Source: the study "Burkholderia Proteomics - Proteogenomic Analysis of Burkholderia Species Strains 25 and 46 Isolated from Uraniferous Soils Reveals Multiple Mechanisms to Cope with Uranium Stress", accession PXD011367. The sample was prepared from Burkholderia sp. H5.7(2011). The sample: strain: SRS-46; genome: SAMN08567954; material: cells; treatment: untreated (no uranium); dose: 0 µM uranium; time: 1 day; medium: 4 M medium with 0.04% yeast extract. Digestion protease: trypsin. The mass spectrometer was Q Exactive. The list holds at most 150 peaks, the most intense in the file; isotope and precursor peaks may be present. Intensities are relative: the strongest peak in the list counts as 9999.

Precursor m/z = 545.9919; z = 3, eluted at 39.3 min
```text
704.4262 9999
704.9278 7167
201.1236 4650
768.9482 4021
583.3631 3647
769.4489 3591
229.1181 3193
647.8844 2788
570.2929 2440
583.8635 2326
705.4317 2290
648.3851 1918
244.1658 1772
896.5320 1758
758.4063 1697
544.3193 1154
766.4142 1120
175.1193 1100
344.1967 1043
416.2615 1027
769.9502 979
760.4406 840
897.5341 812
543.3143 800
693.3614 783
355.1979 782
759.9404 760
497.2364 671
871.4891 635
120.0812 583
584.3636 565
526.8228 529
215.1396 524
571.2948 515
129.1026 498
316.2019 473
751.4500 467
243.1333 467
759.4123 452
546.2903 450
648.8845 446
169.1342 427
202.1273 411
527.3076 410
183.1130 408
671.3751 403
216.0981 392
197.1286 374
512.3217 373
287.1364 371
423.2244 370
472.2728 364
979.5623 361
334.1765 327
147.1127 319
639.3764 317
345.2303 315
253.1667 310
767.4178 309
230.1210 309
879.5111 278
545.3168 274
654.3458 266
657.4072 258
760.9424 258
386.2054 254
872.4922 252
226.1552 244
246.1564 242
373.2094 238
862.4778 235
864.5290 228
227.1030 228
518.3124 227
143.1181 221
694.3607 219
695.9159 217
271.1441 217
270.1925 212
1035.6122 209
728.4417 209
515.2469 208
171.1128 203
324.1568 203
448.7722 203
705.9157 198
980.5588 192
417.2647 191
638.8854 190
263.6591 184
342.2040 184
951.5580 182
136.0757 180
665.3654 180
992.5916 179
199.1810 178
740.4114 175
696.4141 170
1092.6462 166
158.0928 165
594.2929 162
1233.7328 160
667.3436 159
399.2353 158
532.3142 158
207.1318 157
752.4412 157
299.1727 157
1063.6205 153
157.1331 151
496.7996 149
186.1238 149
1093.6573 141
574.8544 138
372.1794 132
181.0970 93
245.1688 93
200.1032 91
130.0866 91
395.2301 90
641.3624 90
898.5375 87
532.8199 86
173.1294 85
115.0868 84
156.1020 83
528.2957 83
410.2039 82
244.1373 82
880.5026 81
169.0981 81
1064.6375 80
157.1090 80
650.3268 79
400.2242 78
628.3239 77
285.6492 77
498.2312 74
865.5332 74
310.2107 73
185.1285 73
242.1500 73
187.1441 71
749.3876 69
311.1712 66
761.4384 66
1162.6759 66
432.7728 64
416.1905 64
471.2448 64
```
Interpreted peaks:
y1	175.1193
y2	246.1564
y3	345.2303
y4	416.2615
y5	544.3193
y6	657.4072
y7	728.4417
y9	896.5320
y9²⁺	448.7722
y10²⁺	526.8228
y11²⁺	583.3631
y12²⁺	647.8844
y13²⁺	704.4262
y14²⁺	768.9482
b2	229.1181
b3	342.2040
b4	471.2448
b9	979.5623
b10	1092.6462
b13²⁺	695.9159
y1-H2O	157.1090
y1-NH3	158.0928
y4-NH3	399.2353
y9-NH3	879.5111
y10-NH3	1035.6122
y10-NH3²⁺	518.3124
y11-NH3²⁺	574.8544
y12-H2O²⁺	638.8854
y12-NH3²⁺	639.3764
y14-H2O²⁺	759.9404
y14-NH3²⁺	760.4406
a2	201.1236
a9	951.5580
internal AV-CO	143.1181
internal AL-CO	157.1331
internal PA	169.0981
internal AV	171.1128
internal AL	185.1285
internal QA	200.1032
internal EL-CO	215.1396
internal LQ	242.1500
internal EL	243.1333
internal IR	270.1925
internal QAV	299.1727
internal ELE	372.1794
internal LEIR	512.3217
a2 M+1	202.1273
b2 M+1	230.1210
internal EL M+1	244.1373
y4 M+1	417.2647
y11²⁺ M+1	583.8635
y11²⁺ M+2	584.3636
y12²⁺ M+1	648.3851
y12²⁺ M+2	648.8845
b13²⁺ M+1	696.4141
y13²⁺ M+1	704.9278
y13²⁺ M+2	705.4317
y14-NH3²⁺ M+1	760.9424
y14-NH3²⁺ M+2	761.4384
y14²⁺ M+1	769.4489
y14²⁺ M+2	769.9502
y9 M+1	897.5341
y9 M+2	898.5375
b9 M+1	980.5588
b10 M+1	1093.6573
Candidates:
* VELEIRPAALQAVAR, confident, 99%
Chemical formula: C72H126N22O21 | Calculated monoisotopic mass: 1634.9468 Da | Explained intensity: 70% | Protein match: ATP-dependent Clp protease ATP-binding subunit ClpX (clpX, A0A105J894) | Location: 346-360 | Measured neutral mass: 1634.954 Da | Order taken from the database: P7-A8